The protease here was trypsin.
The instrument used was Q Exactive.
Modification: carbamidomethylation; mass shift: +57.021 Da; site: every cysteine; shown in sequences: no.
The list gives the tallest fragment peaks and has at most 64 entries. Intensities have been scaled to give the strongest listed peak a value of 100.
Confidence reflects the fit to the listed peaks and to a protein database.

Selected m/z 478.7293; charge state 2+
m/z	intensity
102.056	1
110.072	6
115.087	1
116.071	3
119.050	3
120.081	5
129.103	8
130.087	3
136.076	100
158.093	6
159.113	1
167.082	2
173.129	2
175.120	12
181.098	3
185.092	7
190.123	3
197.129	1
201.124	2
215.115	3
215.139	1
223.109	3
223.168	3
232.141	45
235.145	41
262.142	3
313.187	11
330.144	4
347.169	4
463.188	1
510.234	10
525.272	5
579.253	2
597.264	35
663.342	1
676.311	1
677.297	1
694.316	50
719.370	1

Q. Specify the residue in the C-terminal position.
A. The residue is arginine (R).

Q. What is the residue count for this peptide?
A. 8 amino acid residues.

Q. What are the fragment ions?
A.
mz,ion
175.120,y1
232.141,y2
347.169,y3
510.234,y4
597.264,y5
694.316,y6
158.093,y1-NH3
215.115,y2-NH3
330.144,y3-NH3
579.253,y5-H2O
676.311,y6-H2O
677.297,y6-NH3
235.145,a2
167.082,int PS-H2O
185.092,int PS
197.129,int VP
463.188,int PSYD
136.076,Y immonium

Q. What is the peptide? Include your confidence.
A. YVPSYDGR (0.99)